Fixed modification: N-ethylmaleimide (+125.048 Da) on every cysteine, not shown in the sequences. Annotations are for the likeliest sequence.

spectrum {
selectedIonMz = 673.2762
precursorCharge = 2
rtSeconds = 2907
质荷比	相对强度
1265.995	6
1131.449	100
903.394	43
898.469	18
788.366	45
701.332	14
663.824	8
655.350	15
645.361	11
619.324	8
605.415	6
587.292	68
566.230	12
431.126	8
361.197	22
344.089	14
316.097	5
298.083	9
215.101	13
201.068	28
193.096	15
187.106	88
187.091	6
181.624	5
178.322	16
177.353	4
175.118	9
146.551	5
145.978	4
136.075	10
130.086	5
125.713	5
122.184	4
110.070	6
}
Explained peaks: 175.12 is y1, 187.11 is a2, 215.10 is b2, 316.10 is int. CD-CO, 344.09 is int. CD, 361.20 is y2, 566.23 is y8(2+), 587.29 is y4, 701.33 is y5, 788.37 is y6, 903.39 is y7, 1131.45 is y8
Ranking:
1. DVCDSNPEWR [very strong]
Mass error: -1.9 ppm; Matched intensity: 68%; Backbone bonds with an ion: 7 of 9; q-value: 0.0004; Protein match: UDP-glucose 4-epimerase (FGENESH: predicted gene_1.533, A0A0K3C7N3); Residues: 185-194

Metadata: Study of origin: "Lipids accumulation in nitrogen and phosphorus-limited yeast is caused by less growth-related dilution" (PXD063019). Species listed for the study: Yarrowia lipolytica and Rhodotorula toruloides. The sample: strain: IFO0880; material: cells; method: label-free data-dependent acquisition, Orbitrap Fusion Lumos. The digestion used trypsin. Fragmentation was done with HCD.